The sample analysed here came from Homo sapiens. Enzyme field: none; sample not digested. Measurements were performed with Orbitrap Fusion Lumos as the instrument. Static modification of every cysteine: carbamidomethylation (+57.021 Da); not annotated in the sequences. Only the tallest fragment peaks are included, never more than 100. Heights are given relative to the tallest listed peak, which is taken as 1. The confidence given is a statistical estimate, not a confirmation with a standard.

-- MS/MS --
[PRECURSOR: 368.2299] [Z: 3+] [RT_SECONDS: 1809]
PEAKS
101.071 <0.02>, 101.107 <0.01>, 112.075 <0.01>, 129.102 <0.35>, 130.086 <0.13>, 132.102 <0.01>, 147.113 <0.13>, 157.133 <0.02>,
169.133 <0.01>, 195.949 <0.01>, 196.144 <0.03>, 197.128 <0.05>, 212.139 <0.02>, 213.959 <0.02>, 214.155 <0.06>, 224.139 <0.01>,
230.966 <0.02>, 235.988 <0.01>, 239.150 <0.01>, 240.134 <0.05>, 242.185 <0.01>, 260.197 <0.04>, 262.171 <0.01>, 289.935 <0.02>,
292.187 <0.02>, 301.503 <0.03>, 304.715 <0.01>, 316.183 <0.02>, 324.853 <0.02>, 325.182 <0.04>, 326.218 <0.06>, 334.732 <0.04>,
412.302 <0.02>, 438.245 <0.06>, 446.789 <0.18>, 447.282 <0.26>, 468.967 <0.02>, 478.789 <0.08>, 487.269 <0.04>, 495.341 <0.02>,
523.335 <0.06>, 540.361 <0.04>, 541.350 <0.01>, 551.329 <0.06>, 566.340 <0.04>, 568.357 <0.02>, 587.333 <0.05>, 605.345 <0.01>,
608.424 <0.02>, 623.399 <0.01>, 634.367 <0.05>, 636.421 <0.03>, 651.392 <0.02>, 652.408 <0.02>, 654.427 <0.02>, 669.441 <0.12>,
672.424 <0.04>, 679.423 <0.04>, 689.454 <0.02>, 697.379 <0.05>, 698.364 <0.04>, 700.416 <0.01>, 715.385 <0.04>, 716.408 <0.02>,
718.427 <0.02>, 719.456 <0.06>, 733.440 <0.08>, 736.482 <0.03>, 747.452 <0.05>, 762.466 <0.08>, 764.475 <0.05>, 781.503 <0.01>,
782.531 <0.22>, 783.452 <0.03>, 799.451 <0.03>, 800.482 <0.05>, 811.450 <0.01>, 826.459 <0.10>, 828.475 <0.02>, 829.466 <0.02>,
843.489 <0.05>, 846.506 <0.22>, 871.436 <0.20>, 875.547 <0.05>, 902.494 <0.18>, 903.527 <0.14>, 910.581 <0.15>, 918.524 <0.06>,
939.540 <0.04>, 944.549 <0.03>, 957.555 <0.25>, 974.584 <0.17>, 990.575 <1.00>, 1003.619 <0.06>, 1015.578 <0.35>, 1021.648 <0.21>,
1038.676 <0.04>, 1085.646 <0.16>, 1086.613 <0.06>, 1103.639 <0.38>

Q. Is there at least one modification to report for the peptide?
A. Yes; oxidation on M7.

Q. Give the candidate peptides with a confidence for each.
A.
1. KQLGRIM[+15.9949]LK	near certain

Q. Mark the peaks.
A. 101.071 imm(Q); 101.107 a1; 129.102 y1-H2O; 130.086 y1-NH3; 147.113 y1; 239.150 b2-H2O; 240.134 b2-NH3; 242.185 y2-H2O; 260.197 y2; 292.187 b5++; 478.789 b8++; 566.340 b5-NH3; 669.441 y6-CH4SO; 679.423 b6-NH3; 716.408 y6-NH3; 733.440 y6; 826.459 b7-NH3; 843.489 b7; 910.581 y8-CH4SO; 939.540 b8-NH3; 957.555 y8-NH3; 974.584 y8

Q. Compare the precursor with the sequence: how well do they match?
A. From the calculated m/z, 368.2304, an error of -1.2 ppm follows.